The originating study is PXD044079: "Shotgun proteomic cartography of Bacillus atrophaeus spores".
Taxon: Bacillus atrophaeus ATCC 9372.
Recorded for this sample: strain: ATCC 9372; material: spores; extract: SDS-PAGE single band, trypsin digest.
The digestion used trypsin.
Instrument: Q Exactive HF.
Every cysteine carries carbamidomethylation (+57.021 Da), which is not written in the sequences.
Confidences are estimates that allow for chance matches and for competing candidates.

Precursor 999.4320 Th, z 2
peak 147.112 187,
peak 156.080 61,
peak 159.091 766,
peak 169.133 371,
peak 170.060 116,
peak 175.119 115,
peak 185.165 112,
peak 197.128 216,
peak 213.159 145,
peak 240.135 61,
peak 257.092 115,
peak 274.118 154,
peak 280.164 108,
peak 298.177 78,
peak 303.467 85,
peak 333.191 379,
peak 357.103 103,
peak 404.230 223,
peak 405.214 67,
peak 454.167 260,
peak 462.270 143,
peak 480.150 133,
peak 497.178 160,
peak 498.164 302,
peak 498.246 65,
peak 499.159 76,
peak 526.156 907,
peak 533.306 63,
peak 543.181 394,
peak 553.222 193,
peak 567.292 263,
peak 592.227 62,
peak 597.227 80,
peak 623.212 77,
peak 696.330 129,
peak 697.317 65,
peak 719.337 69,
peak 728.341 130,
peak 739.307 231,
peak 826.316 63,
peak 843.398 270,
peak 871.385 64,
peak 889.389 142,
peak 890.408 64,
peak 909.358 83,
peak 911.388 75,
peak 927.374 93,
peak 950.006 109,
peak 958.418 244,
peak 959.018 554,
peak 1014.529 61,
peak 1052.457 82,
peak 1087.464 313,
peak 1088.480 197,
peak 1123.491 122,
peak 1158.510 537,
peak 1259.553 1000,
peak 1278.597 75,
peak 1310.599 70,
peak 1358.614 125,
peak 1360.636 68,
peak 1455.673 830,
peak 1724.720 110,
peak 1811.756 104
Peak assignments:
m/z 147.11: y1
m/z 159.09: imm. W
m/z 169.13: internal PV-CO
m/z 197.13: internal PV
m/z 274.12: b2
m/z 280.16: internal PVT-H2O
m/z 298.18: internal PVT
m/z 333.19: y2
m/z 357.10: internal SN(-nh3)GD
m/z 404.23: y3
m/z 526.16: b5-NH3
m/z 543.18: b5
m/z 567.29: y4
m/z 623.21: b6-NH3
m/z 696.33: y5
m/z 719.34: y12-H2O^2+
m/z 728.34: y12^2+
m/z 739.31: b7
m/z 843.40: y6
m/z 911.39: b9
m/z 958.42: y7
m/z 1087.46: y8
m/z 1158.51: y9
m/z 1259.55: y10
m/z 1358.61: y11
m/z 1455.67: y12
m/z 1724.72: y15
m/z 1811.76: y16
Sequence: WSN(-nh3)GDPVTAEDFEYAWK
Confidence in the match: 0.70
Other possibilities: nothing close